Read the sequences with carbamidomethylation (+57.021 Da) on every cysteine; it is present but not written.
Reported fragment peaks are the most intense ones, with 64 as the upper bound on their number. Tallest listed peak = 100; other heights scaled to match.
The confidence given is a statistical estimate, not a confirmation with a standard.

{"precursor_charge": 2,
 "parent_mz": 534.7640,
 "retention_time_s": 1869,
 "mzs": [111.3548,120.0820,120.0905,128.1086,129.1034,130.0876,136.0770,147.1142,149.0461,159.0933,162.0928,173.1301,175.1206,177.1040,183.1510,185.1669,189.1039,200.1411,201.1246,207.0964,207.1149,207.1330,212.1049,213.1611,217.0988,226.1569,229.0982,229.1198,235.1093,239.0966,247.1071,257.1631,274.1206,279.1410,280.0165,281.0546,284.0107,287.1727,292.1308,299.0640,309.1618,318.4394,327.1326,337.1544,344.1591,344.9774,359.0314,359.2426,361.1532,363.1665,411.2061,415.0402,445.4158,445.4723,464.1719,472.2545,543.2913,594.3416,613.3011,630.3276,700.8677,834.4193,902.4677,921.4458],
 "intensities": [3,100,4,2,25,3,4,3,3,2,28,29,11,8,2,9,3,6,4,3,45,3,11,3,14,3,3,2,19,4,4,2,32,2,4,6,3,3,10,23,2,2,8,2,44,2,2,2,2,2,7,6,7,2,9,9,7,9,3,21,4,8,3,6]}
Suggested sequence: FSGFSAKPNN
Match confidence: very high
Modified residues: none; Formula: C48H69N13O15; Calculated mass: 1067.5036 Da; Error: +9.2 ppm; Intensity explained: 58%; Cleavages seen: 8 of 9; From protein: DNA ligase 3 (LIG3, P49916); Precursor neutral mass: 1067.513 Da; Order not fixed by the main ion series: none
Peak labels:
Imm-F: 120.08
AK internal: 200.14
a2: 207.11
PN internal: 212.10
b2-H2O: 217.10
KP internal: 226.16
b2: 235.11
y2: 247.11
b3-H2O: 274.12
SAK internal: 287.17
b3: 292.13
y3-NH3: 327.13
y3: 344.16
GFSA internal: 363.17
y4: 472.25
y5: 543.29
y6-NH3: 613.30
y6: 630.33
y8: 834.42
y9: 921.45

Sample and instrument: Sample origin: Homo sapiens. Fragmentation by HCD.